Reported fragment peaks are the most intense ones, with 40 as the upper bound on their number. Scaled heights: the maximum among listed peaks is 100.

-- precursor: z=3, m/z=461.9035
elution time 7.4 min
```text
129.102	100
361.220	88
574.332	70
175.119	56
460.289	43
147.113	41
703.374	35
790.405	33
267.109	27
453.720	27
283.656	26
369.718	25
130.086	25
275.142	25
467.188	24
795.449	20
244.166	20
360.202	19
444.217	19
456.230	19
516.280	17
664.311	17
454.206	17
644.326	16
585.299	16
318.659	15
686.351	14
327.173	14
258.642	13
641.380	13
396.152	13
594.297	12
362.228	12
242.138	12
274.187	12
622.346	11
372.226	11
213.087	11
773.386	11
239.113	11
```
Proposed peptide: HKEQASENVSVR, probability 0.98
Mods: none; Formula: C56H94N20O21; Error: -1.1 ppm; Bond coverage: 7 of 11; Measured neutral mass: 1382.689 Da; Residues whose order the peaks leave open: H1-A5
What each peak is:
- 175.119: y1
- 274.187: y2
- 361.220: y3
- 460.289: y4
- 574.332: y5
- 703.374: y6
- 790.405: y7
- 594.297: b5
- 686.351: y6-NH3
- 773.386: y7-NH3
- 664.311: b6-NH3
- 456.230: parent-NH3+++

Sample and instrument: For digestion, trypsin was used. Fragmentation type: HCD.